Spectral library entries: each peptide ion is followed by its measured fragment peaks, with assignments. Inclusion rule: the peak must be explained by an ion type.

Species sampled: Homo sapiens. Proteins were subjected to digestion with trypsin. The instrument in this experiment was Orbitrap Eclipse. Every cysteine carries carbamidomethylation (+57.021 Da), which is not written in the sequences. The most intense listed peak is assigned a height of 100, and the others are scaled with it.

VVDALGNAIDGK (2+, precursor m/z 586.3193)
147.113 5 y1+
171.148 77 a2+
199.143 31 b2+
204.133 10 y2+
215.102 3 int. VD
243.108 4 int. GNA
286.138 9 int. VDA
300.155 5 int. DAL
314.171 21 b3+
319.161 13 y3+
357.214 4 a4+
385.207 17 b4+
399.222 8 int. VDAL
432.245 8 y4+
470.295 5 a5+
498.288 4 b5+
503.285 6 y5+
617.326 9 y6+
674.346 57 y7+
740.389 4 b8+
787.432 25 y8+
858.469 21 y9+
955.495 4 y10-H2O+
973.495 100 y10+
1072.571 11 y11+
Assignment confidence: 0.99